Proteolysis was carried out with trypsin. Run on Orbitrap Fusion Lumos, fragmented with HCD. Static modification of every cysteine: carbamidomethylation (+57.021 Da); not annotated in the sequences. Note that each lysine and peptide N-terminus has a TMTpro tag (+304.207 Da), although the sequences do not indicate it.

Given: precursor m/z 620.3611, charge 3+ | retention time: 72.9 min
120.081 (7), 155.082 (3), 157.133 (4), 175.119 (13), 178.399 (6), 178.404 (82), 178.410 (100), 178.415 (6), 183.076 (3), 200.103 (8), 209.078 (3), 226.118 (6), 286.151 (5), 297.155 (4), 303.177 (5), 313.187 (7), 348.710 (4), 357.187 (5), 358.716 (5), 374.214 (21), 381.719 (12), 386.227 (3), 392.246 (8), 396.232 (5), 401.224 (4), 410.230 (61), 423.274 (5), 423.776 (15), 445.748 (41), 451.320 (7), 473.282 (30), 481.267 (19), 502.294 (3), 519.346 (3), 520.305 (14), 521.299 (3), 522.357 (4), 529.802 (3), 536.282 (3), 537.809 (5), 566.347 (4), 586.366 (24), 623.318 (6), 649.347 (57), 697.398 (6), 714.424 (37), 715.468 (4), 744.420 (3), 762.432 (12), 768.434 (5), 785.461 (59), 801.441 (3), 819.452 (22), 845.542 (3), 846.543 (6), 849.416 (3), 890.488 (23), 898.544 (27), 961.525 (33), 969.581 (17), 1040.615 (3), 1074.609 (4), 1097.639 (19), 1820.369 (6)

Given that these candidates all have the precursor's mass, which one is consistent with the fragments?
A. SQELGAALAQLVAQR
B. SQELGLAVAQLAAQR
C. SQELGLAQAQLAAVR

Candidate A, SQELGAALAQLVAQR. b and y ion matches: 19 for A, 10 for B and 8 for C.

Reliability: high
Explained peaks:
175.12,y1+
303.18,y2+
374.21,y3+
473.28,y4+
586.37,y5+
714.42,y6+
785.46,y7+
898.54,y8+
969.58,y9+
1040.62,y10+
1097.64,y11+
392.25,b1+
520.31,b2+
649.35,b3+
762.43,b4+
819.45,b5+
890.49,b6+
961.53,b7+
1074.61,b8+
286.15,y2-NH3+
357.19,y3-NH3+
697.40,y6-NH3+
768.43,y7-NH3+
502.29,b2-H2O+
744.42,b4-H2O+
801.44,b5-H2O+
200.10,int. AQ
313.19,int. LAQ